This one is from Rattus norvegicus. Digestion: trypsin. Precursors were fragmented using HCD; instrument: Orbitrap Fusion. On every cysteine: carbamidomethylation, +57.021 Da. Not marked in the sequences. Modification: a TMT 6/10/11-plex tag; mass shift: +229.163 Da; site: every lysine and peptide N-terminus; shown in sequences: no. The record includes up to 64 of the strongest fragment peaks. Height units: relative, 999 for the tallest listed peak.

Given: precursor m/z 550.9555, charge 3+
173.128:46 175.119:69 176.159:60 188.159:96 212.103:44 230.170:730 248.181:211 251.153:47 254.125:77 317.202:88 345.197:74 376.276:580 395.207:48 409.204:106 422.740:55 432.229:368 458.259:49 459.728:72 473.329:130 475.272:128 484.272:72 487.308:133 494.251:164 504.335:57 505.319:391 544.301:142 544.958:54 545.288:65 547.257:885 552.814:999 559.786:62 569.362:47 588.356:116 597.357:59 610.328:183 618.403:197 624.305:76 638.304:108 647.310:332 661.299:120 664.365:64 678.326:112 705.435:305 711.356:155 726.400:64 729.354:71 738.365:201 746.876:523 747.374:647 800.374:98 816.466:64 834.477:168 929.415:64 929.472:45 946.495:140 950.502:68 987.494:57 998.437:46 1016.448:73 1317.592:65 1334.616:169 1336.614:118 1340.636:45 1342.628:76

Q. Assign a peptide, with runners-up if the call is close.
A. DRIEEDCQK - 99%

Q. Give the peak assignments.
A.
* 376.276 = y1 +K
* 504.335 = y2 +Q
* 664.365 = y3 +C
* 345.197 = b1 +D
* 251.153 = b2++ +R
* 987.494 = b6
* 494.251 = b6++
* 487.308 = y2-NH3
* 484.272 = b2-NH3
* 597.357 = b3-NH3
* 726.400 = b4-NH3
* 317.202 = a1
* 544.958 = precursor-H2O+++
* 230.170 = whole tag
* 545.288 = precursor-H2O+++ 13C
Probably mixed in: SDDNRESLEK, 3+, precursor 550.96. Ions: b2 432.229, y2 505.319, b3 547.257, y3 618.403, b4 661.299, y4 705.435, y5 834.477